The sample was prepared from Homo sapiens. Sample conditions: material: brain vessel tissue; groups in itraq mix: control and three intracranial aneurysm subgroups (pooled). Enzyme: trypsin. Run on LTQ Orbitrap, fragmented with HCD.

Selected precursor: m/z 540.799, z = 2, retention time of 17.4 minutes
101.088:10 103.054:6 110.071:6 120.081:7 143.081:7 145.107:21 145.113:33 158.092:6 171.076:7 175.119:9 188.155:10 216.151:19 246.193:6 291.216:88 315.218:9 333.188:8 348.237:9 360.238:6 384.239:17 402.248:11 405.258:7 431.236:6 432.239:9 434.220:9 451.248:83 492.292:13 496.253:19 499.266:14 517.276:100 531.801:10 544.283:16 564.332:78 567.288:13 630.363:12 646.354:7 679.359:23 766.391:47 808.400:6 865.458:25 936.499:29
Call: [+144.1021]-AVSDIC[+57.0215]K[+144.1021]
Certainty: confident
Close rivals: nothing close
Modified residues: an iTRAQ 4-plex tag on the N-terminus, carbamidomethylation on C6 and an iTRAQ 4-plex tag on K7
Elemental formula: C40[13C]6H81N11[15N]2O14S
Share of listed intensity explained: 65%
Bonds covered: 6 of 6
Measured neutral mass: 1079.583 Da
Order not fixed by the main ion series: none
Ions assigned: 188.155 is a1, 291.216 is y1, 315.218 is b2, 384.239 is b3-H2O, 402.248 is b3, 434.220 is y2-NH3, 451.248 is y2, 499.266 is b4-H2O, 517.276 is b4, 531.801 is prec-H2O++, 564.332 is y3, 630.363 is b5, 679.359 is y4, 766.391 is y5, 865.458 is y6